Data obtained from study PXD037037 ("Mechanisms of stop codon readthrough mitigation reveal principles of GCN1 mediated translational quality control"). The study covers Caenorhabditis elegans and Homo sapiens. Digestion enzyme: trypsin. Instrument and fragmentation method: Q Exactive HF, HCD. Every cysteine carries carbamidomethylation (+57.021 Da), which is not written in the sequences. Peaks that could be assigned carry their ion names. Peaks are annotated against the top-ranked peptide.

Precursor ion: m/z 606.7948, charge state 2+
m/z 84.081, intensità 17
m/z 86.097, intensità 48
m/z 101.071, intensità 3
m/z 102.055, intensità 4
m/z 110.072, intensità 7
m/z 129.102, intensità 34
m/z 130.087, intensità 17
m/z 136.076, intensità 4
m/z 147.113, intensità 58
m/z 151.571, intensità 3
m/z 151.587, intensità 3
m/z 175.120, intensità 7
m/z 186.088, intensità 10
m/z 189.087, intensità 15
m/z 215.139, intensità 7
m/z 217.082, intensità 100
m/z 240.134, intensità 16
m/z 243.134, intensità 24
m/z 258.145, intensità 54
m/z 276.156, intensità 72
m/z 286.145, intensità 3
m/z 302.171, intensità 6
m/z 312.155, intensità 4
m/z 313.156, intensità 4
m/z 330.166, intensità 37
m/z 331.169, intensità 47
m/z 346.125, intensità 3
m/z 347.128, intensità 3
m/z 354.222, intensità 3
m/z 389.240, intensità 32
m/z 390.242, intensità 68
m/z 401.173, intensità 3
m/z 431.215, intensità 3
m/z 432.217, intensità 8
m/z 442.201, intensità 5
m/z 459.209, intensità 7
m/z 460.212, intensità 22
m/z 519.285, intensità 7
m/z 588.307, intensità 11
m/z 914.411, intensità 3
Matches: no confident match
Observed mass: 1211.575 Da